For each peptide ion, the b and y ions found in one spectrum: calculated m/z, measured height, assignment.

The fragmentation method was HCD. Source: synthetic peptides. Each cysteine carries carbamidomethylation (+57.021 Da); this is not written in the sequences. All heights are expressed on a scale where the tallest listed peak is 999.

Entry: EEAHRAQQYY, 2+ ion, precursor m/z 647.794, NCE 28
182.081/154 = y1
259.092/118 = b2
330.130/23 = b3
345.145/350 = y2
347.667/3 = b6^2+
411.696/108 = b7^2+
473.203/66 = y3
475.726/999 = b8^2+
483.233/126 = y7^2+
518.752/215 = y8^2+
557.257/659 = b9^2+
583.273/77 = y9^2+
601.262/16 = y4
623.290/121 = b5
672.299/14 = y5
694.327/89 = b6
822.385/256 = b7
828.400/178 = y6
950.444/336 = b8
965.459/136 = y7
1036.496/145 = y8
1113.507/51 = b9
1165.538/8 = y9

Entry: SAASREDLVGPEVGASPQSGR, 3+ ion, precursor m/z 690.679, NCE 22
159.076/21 = b2
175.119/28 = y1
230.114/32 = b3
272.646/106 = y5^2+
316.162/45 = y6^2+
415.704/27 = b8^2+
429.725/111 = y9^2+
465.238/64 = b9^2+
493.749/40 = b10^2+
494.246/27 = y10^2+
542.275/45 = b11^2+
542.773/440 = y11^2+
544.284/400 = y5
571.283/528 = y12^2+
602.289/40 = b6
606.796/491 = b12^2+
620.818/67 = y13^2+
631.316/302 = y6
656.331/407 = b13^2+
684.841/227 = b14^2+
702.353/278 = y7
720.360/130 = b15^2+
759.374/999 = y8
763.876/129 = b16^2+
830.400/159 = b8
858.443/161 = y9
929.469/593 = b9
956.480/46 = y19^2+
986.490/275 = b10
987.485/140 = y10
1141.560/55 = y12
1212.585/115 = b12

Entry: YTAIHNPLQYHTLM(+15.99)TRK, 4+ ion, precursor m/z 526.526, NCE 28
147.113/19 = y1
265.118/202 = b2
293.653/24 = b5^2+
350.674/98 = b6^2+
383.218/20 = y6^2+
399.201/18 = b7^2+
404.262/7 = y3
436.236/77 = y10^3+
449.239/9 = b4
451.747/52 = y7^2+
468.587/91 = y11^3+
480.574/7 = b12^3+
506.601/29 = y12^3+
518.268/41 = b13^3+
533.279/74 = y8^2+
551.297/26 = y4
552.288/345 = y13^3+
586.298/42 = b5
589.982/123 = y14^3+
597.308/221 = y9^2+
613.661/946 = y15^3+
647.344/999 = y16^3+
653.850/43 = y10^2+
664.381/40 = y5
700.341/68 = b6
702.377/455 = y11^2+
759.398/236 = y12^2+
765.429/62 = y6
827.928/113 = y13^2+
884.470/17 = y14^2+
902.488/30 = y7
1038.537/14 = b9
1065.551/15 = y8
1193.609/7 = y9

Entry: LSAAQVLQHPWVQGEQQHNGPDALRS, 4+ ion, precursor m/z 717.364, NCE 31
201.123/555 = b2
272.160/67 = b3
343.198/180 = b4
446.272/211 = y4
483.741/71 = y9^2+
570.325/57 = b6
611.800/61 = y11^2+
640.310/194 = y17^3+
658.352/204 = y6
685.996/75 = y18^3+
704.832/94 = y13^2+
715.373/304 = y7
766.377/519 = y20^3+
768.861/77 = y14^2+
799.400/346 = y21^3+
818.395/71 = y15^2+
829.416/268 = y8
831.407/59 = b23^3+
842.086/369 = y22^3+
865.765/426 = y23^3+
889.444/653 = y24^3+
911.435/93 = y16^2+
918.455/494 = y25^3+
959.961/999 = y17^2+
966.475/176 = y9
1028.491/227 = y18^2+
1198.596/67 = y21^2+

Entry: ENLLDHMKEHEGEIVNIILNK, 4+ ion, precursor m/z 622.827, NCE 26
147.113/99 = y1
244.093/76 = b2
244.166/100 = y4^2+
261.156/265 = y2
300.708/54 = y5^2+
357.177/32 = b3
357.729/97 = y6^2+
374.240/700 = y3
407.263/52 = y7^2+
487.324/999 = y4
521.568/29 = b13^3+
559.263/56 = b14^3+
585.288/10 = b5
592.286/36 = b15^3+
600.408/453 = y5
624.296/154 = b10^2+
630.300/123 = b16^3+
635.340/39 = y16^3+
667.995/46 = b17^3+
673.682/31 = y17^3+
711.377/110 = y18^3+
714.451/941 = y6
722.347/15 = b6
743.384/54 = b19^3+
749.072/163 = y19^3+
781.398/33 = b20^3+
781.849/330 = b13^2+
787.086/39 = y20^3+
813.519/112 = y7
838.391/731 = b14^2+
887.925/366 = b15^2+
944.947/520 = b16^2+
1001.489/125 = b17^2+

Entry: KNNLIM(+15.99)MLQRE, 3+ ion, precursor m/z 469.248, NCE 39
148.060/179 = y1
243.145/146 = b2
273.156/19 = y4^2+
292.182/62 = b5^2+
304.162/188 = y2
357.188/402 = b3
365.699/44 = b6^2+
432.220/999 = y3
470.272/932 = b4
545.304/996 = y4
583.356/521 = b5
676.345/993 = y5
730.392/78 = b6
823.380/221 = y6
861.432/22 = b7

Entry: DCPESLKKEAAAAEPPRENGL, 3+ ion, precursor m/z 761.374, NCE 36
132.102/27 = y1
189.123/10 = y2
276.065/267 = b2
373.118/7 = b3
391.711/246 = y7^2+
502.160/15 = b4
544.258/7 = b9^2+
579.777/10 = b10^2+
588.310/42 = y5
589.192/12 = b5
685.363/178 = y6
726.876/14 = y14^2+
782.416/999 = y7
790.923/16 = y15^2+
847.465/14 = y16^2+
890.981/24 = y17^2+
911.458/117 = y8
955.503/41 = y18^2+
982.495/188 = y9
1004.029/97 = y19^2+
1053.532/120 = y10
1124.569/65 = y11
1195.607/52 = y12
1324.649/34 = y13
1452.744/14 = y14

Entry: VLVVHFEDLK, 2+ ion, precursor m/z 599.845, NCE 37
147.113/360 = y1
213.160/999 = b2
260.197/542 = y2
312.228/243 = b3
375.224/79 = y3
394.701/149 = y6^2+
411.297/14 = b4
444.235/62 = y7^2+
493.769/31 = y8^2+
504.266/135 = y4
548.355/70 = b5
550.311/13 = y9^2+
651.335/403 = y5
695.424/29 = b6
788.394/429 = y6
824.466/14 = b7
887.462/247 = y7
939.493/101 = b8
986.531/220 = y8
1099.615/35 = y9

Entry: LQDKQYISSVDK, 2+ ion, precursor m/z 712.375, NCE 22
147.113/527 = y1
242.150/622 = b2
262.140/563 = y2
357.177/322 = b3
361.208/109 = y3
448.240/309 = y4
485.272/266 = b4
534.290/173 = y9^2+
535.272/739 = y5
591.804/695 = y10^2+
613.330/377 = b5
639.322/218 = b11^2+
648.356/361 = y6
655.833/507 = y11^2+
776.394/242 = b6
811.420/555 = y7
889.478/476 = b7
939.478/660 = y8
976.510/120 = b8
1063.542/100 = b9
1067.573/305 = y9
1162.610/275 = b10
1182.600/999 = y10
1277.637/465 = b11